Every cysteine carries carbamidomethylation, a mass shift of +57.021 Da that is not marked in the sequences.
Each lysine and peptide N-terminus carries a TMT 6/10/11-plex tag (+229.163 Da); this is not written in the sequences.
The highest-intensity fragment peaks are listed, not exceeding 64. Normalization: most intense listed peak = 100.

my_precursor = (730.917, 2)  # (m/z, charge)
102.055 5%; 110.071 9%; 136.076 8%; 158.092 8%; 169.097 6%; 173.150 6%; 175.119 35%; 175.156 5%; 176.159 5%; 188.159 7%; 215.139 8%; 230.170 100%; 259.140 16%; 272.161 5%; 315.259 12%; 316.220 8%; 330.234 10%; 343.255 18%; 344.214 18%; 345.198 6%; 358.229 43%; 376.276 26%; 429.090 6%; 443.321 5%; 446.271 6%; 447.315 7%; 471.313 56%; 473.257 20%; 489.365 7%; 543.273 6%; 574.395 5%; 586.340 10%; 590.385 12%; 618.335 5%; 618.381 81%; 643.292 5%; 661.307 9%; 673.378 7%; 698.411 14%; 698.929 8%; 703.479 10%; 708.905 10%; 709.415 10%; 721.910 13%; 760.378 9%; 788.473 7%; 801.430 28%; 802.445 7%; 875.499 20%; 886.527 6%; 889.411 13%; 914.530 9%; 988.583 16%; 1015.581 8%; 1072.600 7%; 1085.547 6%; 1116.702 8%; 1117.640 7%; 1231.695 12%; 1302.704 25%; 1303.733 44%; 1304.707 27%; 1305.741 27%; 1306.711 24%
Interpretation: NELSGALTGLTR (confident, 99%)
Chemical formula: C59[13C]4H110N17[15N]O21
Calculated monoisotopic mass: 1459.8197 Da
Cleavages seen: 9 of 11
Assigned peaks:
102.055 5% [Imm-E]; 110.071 9% [none]; 136.076 8% [none]; 158.092 8% [y1-NH3]; 169.097 6% [none]; 173.150 6% [none]; 175.119 35% [y1]; 175.156 5% [none]; 176.159 5% [none]; 188.159 7% [none]; 215.139 8% [none]; 230.170 100% [tag ion]; 259.140 16% [y2-NH3]; 272.161 5% [internal LTG]; 315.259 12% [none]; 316.220 8% [a1]; 330.234 10% [none]; 343.255 18% [none]; 344.214 18% [b1]; 345.198 6% [none]; 358.229 43% [none]; 376.276 26% [none]; 429.090 6% [none]; 443.321 5% [none]; 446.271 6% [y4]; 447.315 7% [none]; 471.313 56% [none]; 473.257 20% [b2]; 489.365 7% [none]; 543.273 6% [none]; 574.395 5% [none]; 586.340 10% [b3]; 590.385 12% [none]; 618.335 5% [none]; 618.381 81% [none]; 643.292 5% [none]; 661.307 9% [none]; 673.378 7% [b4]; 698.411 14% [none]; 698.929 8% [none]; 703.479 10% [none]; 708.905 10% [none]; 709.415 10% [none]; 721.910 13% [prec-H2O^2]; 760.378 9% [none]; 788.473 7% [y8]; 801.430 28% [b6]; 802.445 7% [none]; 875.499 20% [y9]; 886.527 6% [a7]; 889.411 13% [none]; 914.530 9% [b7]; 988.583 16% [y10]; 1015.581 8% [b8]; 1072.600 7% [b9]; 1085.547 6% [none]; 1116.702 8% [none]; 1117.640 7% [y11]; 1231.695 12% [none]; 1302.704 25% [none]; 1303.733 44% [none]; 1304.707 27% [none]; 1305.741 27% [none]; 1306.711 24% [none]

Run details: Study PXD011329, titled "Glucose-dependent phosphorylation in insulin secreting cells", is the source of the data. Species sampled: Rattus norvegicus. Protease: trypsin. Data acquired on LTQ Orbitrap Elite.